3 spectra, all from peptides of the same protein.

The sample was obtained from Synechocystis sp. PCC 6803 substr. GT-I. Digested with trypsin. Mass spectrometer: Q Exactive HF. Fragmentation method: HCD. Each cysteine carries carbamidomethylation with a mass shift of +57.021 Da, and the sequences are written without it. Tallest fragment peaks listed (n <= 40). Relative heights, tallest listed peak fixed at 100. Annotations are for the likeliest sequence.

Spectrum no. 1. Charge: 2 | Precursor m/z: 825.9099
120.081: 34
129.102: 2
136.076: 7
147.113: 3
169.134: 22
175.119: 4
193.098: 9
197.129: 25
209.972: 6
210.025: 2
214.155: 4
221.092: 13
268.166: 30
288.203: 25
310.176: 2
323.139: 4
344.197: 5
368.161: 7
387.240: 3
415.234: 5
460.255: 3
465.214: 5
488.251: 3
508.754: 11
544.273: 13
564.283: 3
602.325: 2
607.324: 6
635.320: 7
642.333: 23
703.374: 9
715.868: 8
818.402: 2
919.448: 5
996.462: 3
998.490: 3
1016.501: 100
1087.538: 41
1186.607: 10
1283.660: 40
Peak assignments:
| m/z | ion |
|---|---|
| 175.12 | y1 |
| 288.20 | y2 |
| 602.33 | y5 |
| 703.37 | y6 |
| 818.40 | y7 |
| 919.45 | y8 |
| 1016.50 | y9 |
| 508.75 | y9 2+ |
| 1087.54 | y10 |
| 544.27 | y10 2+ |
| 1186.61 | y11 |
| 1283.66 | y12 |
| 642.33 | y12 2+ |
| 715.87 | y13 2+ |
| 221.09 | b2 |
| 368.16 | b3 |
| 465.21 | b4 |
| 564.28 | b5 |
| 635.32 | b6 |
| 998.49 | y9-H2O |
| 193.10 | a2 |
| 607.32 | a6 |
| 169.13 | int(PV-CO) |
| 197.13 | int(PV) |
| 268.17 | int(PVA) |
| 344.20 | int(FPV) |
| 415.23 | int(FPVA) |
| 120.08 | imm(F) |
| 136.08 | imm(Y) |
Proposed peptide: GYFPVAPTDTAQDIR
Estimated confidence: 0.99

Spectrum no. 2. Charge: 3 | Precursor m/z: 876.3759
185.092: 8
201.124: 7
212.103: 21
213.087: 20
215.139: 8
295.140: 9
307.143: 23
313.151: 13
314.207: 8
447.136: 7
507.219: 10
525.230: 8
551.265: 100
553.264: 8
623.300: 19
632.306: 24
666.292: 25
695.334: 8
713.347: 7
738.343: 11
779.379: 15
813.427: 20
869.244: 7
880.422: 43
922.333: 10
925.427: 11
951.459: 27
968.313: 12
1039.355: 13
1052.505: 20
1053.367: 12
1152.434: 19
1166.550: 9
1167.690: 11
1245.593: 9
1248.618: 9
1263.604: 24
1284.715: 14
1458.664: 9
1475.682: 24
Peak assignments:
| m/z | ion |
|---|---|
| 307.14 | y2 |
| 551.27 | y4 |
| 666.29 | y5 |
| 779.38 | y6 |
| 880.42 | y7 |
| 951.46 | y8 |
| 1052.51 | y9 |
| 1166.55 | y10 |
| 1263.60 | y11 |
| 632.31 | y11 2+ |
| 1475.68 | y13 |
| 738.34 | y13 2+ |
| 922.33 | b8 |
| 1053.37 | b9 |
| 1152.43 | b10 |
| 1245.59 | y11-H2O |
| 623.30 | y11-H2O 2+ |
| 1458.66 | y13-NH3 |
| 185.09 | int(PD-CO) |
| 212.10 | int(PN) |
| 213.09 | int(PD) |
| 215.14 | int(TI) |
| 295.14 | int(PNT-H2O) |
| 313.15 | int(PNT) |
| 447.14 | int(N(+0.98)ESD) |
| 525.23 | int(PDPNT) |
Proposed peptide: AIN(+0.98)ESDMCMVPDPNTATIDPFCK
Estimated confidence: 0.85
Not ruled out: other, probability 0.15

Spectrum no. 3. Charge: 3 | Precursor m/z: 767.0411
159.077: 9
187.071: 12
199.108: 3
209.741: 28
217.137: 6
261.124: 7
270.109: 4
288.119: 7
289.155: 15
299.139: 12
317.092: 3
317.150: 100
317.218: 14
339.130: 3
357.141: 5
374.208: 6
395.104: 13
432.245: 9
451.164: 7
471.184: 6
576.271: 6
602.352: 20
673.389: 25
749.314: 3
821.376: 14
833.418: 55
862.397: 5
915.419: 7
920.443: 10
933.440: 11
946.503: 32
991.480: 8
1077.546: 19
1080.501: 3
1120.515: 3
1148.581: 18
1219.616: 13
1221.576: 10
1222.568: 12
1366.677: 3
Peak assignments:
| m/z | ion |
|---|---|
| 317.22 | y3 |
| 432.25 | y4 |
| 602.35 | y6 |
| 673.39 | y7 |
| 833.42 | y8 |
| 946.50 | y9 |
| 1077.55 | y10 |
| 1148.58 | y11 |
| 1219.62 | y12 |
| 1366.68 | y13 |
| 187.07 | b2 |
| 288.12 | b3 |
| 749.31 | b7 |
| 862.40 | b8 |
| 933.44 | b9 |
| 1080.50 | b10 |
| 1222.57 | b12 |
| 270.11 | b3-H2O |
| 357.14 | b4-H2O |
| 471.18 | b5-H2O |
| 915.42 | b9-H2O |
| 159.08 | a2 |
| 261.12 | int(PY) |
| 374.21 | int(PYL) |
Proposed peptide: DATSNPYLAFAAMLCAGIDGIK
Estimated confidence: 0.99

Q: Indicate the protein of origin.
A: Glutamine synthetase (glnA, P77961).

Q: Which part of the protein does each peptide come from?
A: AINESDMCMVPDPNTATIDPFCK (62-84), GYFPVAPTDTAQDIR (181-195), DATSNPYLAFAAMLCAGIDGIK (366-387).

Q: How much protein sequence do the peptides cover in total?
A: That is 60 of 473 residues, so 13%.